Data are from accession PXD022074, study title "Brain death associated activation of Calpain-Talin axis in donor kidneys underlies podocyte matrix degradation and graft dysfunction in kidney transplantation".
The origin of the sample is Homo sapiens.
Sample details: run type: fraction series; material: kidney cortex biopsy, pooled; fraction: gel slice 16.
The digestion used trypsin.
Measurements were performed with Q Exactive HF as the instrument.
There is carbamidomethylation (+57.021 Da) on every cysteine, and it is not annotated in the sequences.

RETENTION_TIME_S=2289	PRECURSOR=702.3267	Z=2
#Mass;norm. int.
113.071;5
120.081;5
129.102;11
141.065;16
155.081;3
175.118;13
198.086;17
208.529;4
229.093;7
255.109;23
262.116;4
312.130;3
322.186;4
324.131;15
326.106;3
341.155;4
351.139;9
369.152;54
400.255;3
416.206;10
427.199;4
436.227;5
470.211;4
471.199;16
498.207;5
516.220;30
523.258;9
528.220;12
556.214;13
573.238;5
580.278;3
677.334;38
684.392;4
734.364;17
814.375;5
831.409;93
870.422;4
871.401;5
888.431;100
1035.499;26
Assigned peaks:
ion	m/z
y1 +R	175.118
y2 +F	322.186
y3 +N	436.227
y4 +S	523.258
y5 +G	580.278
y6 +P	677.334
y7 +G	734.364
y8 +P	831.409
y8++	416.206
y9 +G	888.431
y10 +F	1035.499
b2 +(+26)-GG	141.065
b3 +G	198.086
b4 +G	255.109
b5 +N	369.152
b6 +F	516.220
b7 +G	573.238
y8-NH3	814.375
y9-H2O	870.422
y9-NH3	871.401
b5-H2O	351.139
b6-H2O	498.207
b7-NH3	556.214
a2	113.071
a5	341.155
internal-GP	155.081
internal-GGN	229.093
internal-NF	262.116
immonium F	120.081
Candidate sequences: {"(+26)-GGGGNFGPGPGSNFR": "85%", "none of these": "15%"}
Precursor error: +0.7 ppm; Cleavages seen: 13 of 14; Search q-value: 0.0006; Source protein: Heterogeneous nuclear ribonucleoproteins A2/B1 (HNRNPA2B1, P22626); Position in protein: 214-228; Species: Homo sapiens; Neutral mass: 1402.639 Da